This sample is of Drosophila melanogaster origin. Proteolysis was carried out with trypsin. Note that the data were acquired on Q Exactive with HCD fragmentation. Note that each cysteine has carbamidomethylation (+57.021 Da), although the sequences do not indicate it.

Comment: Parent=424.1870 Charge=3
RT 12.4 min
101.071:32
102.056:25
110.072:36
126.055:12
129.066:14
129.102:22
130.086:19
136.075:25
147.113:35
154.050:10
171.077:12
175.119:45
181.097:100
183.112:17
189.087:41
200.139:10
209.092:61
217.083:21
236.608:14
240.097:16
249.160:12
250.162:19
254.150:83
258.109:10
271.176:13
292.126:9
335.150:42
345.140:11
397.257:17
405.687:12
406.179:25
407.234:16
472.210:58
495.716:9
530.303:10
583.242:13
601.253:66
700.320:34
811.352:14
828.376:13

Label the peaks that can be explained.
y(4) 601.253; b(2)-H2O 209.092; y(3) 472.210; y(1) 175.119; y(2) 335.150; int(SE-CO) 189.087; imm H 110.072; y(5) 700.320; imm Q 101.071; y(6)-NH3^2 406.179; a(1) 102.056; int(SE) 217.083; int(EQ-H2O) 240.097; y(3)^2 236.608; y(6)-NH3 811.352; y(4)-H2O 583.242; y(6) 828.376; y(6)-H2O^2 405.687; int(SEQ) 345.140; int(EQ) 258.109; y(4)-H2O^2 292.126

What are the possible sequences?
EPSEQVEHCR
Probability correct: 0.99

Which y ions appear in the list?
y1, y2, y3, y4, y5 and y6.

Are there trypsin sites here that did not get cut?
None present.

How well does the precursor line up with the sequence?
The mass error is -1.3 ppm, as the calculated m/z is 424.1875.

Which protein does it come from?
Malic enzyme (Men, Q9NIW2), residues 253 to 262 (shared; other genes: 8).